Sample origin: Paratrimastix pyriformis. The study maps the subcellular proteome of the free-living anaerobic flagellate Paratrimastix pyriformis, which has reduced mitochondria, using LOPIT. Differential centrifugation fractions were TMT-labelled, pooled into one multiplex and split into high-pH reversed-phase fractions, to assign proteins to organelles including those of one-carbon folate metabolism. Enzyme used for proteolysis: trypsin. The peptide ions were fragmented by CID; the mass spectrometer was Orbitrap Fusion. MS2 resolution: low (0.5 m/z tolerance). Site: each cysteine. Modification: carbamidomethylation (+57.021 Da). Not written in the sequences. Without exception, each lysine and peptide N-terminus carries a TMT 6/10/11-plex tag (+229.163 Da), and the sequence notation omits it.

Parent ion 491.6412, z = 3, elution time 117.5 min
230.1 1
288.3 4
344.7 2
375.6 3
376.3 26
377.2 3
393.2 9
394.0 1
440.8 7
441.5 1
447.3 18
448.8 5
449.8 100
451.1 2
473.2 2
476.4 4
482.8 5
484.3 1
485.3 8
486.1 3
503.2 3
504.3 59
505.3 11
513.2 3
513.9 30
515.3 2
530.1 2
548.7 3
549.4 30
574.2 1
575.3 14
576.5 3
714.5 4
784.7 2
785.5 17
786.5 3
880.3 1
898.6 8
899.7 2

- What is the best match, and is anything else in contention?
  ILEEALAGAK
ID confidence: firm
Runners-up: none

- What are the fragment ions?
  288.3 -> y4++, 344.7 -> y5++, 376.3 -> y1, 377.2 -> y1 isotope, 393.2 -> b5++, 440.8 -> b6-H2O++, 447.3 -> y2, 449.8 -> b6++, 476.4 -> b7-H2O++, 485.3 -> b7++, 504.3 -> y3, 505.3 -> y3 isotope, 513.9 -> b8++, 549.4 -> b9++, 575.3 -> y4, 576.5 -> y4 isotope, 714.5 -> b4, 785.5 -> b5, 786.5 -> b5 isotope, 898.6 -> b6, 899.7 -> b6 isotope

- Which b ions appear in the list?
  b4, b5, b6, b7, b8 and b9.